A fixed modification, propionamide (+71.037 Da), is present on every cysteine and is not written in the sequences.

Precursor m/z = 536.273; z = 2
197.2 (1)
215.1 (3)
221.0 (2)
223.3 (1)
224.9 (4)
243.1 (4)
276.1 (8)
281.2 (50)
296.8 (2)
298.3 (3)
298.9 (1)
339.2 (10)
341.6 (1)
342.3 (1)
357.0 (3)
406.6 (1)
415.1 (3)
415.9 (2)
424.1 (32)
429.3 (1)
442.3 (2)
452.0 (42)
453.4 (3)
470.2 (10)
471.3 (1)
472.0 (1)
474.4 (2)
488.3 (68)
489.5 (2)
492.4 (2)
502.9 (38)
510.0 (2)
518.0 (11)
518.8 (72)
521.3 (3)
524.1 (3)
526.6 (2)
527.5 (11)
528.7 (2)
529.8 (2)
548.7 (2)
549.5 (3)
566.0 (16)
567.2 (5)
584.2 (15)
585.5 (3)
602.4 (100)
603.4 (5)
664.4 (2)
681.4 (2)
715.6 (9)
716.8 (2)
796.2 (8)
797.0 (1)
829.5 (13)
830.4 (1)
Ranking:
1) ELNINPDTR: 0.99
PTMs: none | Molecular formula: C44H74N14O17 | Theoretical neutral mass: 1070.5356 Da | Share of listed intensity explained: 47% | Bonds covered: 5 of 8 | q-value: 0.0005 | Protein's organism: Eubacterium maltosivorans
Identified fragments: a2+ = 215.1, b2-H2O+ = 224.9, b2+ = 243.1, y2+ = 276.1, b3-H2O+ = 339.2, b3+ = 357.0, y7++ = 415.1, a4+ = 442.3, b4+ = 470.2, b4+ isotope = 471.3, y4+ = 488.3, y4+ isotope = 489.5, prec-H2O++ = 527.5, b5+ = 584.2, y5+ = 602.4, y5+ isotope = 603.4, y6+ = 715.6, y6+ isotope = 716.8, b7+ = 796.2, b7+ isotope = 797.0, y7+ = 829.5, y7+ isotope = 830.4

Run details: The sample was taken from Eubacterium maltosivorans. Experimental condition: material: cells; time: late exponential phase. The proteins were cleaved with trypsin. Measured on LTQ Orbitrap (CID). Expect fragment mass errors of up to 0.5 m/z.